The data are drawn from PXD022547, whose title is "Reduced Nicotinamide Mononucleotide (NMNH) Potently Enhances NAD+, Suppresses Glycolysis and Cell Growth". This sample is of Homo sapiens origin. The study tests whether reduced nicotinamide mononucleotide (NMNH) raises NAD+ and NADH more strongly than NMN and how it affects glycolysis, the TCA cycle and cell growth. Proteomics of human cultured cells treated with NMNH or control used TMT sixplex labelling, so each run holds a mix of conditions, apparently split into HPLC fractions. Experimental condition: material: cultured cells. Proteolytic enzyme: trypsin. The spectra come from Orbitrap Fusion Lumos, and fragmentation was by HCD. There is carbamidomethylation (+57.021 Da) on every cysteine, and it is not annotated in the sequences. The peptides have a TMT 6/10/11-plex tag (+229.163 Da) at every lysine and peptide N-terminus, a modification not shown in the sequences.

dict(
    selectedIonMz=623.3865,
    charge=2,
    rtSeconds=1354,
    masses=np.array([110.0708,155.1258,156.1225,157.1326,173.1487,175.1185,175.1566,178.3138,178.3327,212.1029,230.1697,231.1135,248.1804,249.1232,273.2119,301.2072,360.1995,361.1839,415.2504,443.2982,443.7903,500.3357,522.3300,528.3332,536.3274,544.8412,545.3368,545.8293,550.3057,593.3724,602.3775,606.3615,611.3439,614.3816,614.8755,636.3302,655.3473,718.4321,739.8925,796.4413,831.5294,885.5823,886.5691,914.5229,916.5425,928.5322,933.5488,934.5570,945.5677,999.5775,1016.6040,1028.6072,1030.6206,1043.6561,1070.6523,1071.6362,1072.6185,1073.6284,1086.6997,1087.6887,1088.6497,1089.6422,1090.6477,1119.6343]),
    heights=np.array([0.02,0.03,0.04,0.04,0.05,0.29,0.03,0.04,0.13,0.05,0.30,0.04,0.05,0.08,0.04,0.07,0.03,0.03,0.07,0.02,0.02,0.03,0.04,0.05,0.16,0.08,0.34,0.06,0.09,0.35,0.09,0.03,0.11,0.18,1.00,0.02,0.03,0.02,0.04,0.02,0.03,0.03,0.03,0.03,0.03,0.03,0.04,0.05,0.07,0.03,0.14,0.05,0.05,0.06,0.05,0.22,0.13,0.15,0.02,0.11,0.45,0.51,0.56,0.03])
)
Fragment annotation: 175.1185 y1 | 230.1697 intact tag | 273.2119 a1 | 301.2072 b1 | 361.1839 y3 | 415.2504 b2 | 443.2982 b4++ | 500.3357 a3 | 528.3332 b3 | 536.3274 b6++ | 614.3816 precursor-H2O++ | 614.8755 precursor-NH3++ | 718.4321 y4 | 831.5294 y5 | 885.5823 b4 | 928.5322 y6-NH3 | 945.5677 y6 | 1043.6561 a6 | 1071.6362 b6
Proposed peptides: {"ANIKGER": "very likely, 95%"}
Molecular formula: C48[13C]8H98N14[15N]2O15
Monoisotopic mass: 1244.7607 Da
Error: -1.8 ppm
Share of listed intensity explained: 38%
Backbone bonds with an ion: 5 of 6
From protein: Ubiquitin carboxyl-terminal hydrolase 16 (USP16, Q9Y5T5)